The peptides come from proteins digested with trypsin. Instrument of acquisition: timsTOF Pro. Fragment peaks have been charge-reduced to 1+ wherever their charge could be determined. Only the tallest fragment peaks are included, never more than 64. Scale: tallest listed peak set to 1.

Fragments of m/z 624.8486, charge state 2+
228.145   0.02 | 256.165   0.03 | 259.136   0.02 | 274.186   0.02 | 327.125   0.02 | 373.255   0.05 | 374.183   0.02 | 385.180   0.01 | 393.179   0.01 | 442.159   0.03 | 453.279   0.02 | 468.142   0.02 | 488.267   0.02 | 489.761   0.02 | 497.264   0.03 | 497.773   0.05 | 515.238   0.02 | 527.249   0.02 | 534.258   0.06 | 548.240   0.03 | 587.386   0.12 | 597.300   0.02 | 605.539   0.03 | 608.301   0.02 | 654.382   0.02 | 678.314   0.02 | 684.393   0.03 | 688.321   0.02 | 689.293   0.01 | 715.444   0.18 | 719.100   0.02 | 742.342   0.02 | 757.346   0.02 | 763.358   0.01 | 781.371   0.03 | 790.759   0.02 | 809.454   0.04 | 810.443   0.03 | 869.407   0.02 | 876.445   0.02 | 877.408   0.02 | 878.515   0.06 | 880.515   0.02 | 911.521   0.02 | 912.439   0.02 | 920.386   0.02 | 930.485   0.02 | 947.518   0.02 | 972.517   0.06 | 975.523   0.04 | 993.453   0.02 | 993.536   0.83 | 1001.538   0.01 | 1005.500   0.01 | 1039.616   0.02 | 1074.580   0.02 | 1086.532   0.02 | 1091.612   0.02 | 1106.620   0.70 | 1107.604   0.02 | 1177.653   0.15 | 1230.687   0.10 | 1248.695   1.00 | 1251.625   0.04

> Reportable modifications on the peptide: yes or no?
Yes. To be listed: hydroxyisobutyrylation on K7.

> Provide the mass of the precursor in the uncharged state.
Take the m/z, subtract 1.00728, multiply what remains by 2, and you get 1247.683 Da.

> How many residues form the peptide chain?
The peptide has 10 residues.

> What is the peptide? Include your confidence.
AAIDYQK[hydroxyisobutyryl]VVR
Assignment confidence: 90%

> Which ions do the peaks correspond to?
256.165,b3
274.186,y2
373.255,y3
488.267,b8(2+)
534.258,b5
587.386,y4
715.444,y5
876.445,b7
878.515,y6
947.518,a8
975.523,b8
993.536,y7
1074.580,b9
1106.620,y8
1177.653,y9
1248.695,parent

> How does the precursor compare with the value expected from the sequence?
Error -3.8 ppm vs. calculated m/z 624.8510.

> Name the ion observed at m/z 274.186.
The ion y2 accounts for m/z 274.186: the last 2 residues (VR), charge 1+.

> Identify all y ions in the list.
y2, y3, y4, y5, y6, y7, y8 and y9.